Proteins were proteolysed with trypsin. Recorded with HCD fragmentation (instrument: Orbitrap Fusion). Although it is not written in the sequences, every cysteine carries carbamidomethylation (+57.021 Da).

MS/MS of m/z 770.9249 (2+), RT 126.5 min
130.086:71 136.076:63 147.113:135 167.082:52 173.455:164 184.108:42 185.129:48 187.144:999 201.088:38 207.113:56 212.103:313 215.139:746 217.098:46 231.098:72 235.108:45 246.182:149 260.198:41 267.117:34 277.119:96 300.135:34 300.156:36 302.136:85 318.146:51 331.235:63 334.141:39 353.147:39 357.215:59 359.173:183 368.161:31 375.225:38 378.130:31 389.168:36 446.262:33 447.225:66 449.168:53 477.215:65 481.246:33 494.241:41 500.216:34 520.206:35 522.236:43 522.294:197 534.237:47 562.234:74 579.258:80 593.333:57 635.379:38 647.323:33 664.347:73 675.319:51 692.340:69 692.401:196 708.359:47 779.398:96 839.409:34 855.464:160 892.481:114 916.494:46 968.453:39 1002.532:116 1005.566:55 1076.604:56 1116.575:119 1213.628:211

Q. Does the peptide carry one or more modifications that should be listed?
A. No, none to report.

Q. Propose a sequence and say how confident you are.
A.
  TLLPNFYGIFEVK (99%)

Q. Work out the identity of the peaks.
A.
* 187.144 = a2
* 215.139 = b2
* 212.103 = internal PN
* 1213.628 = y10
* 522.294 = y4
* 692.401 = y6
* 359.173 = internal PNF
* 855.464 = y7
* 246.182 = y2
* 147.113 = y1
* 1116.575 = y9
* 1002.532 = y8
* 277.119 = internal FE
* 579.258 = internal PNFYG
* 130.086 = y1-NH3
* 692.340 = internal PNFYGI
* 447.225 = internal GIFE
* 136.076 = imm. Y
* 357.215 = y3-H2O
* 522.236 = internal PNFY
* 184.108 = internal PN-CO
* 375.225 = y3
* 635.379 = y5
* 481.246 = internal FYGI
* 368.161 = internal FYG

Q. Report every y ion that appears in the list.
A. y1, y2, y3, y4, y5, y6, y7, y8, y9 and y10.

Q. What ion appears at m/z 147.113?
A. m/z 147.113 = y1; the last residue (K), charge 1+.

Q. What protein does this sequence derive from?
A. Uncharacterized protein (HMPREF0397_1121, D5RD36), residues 5 to 17.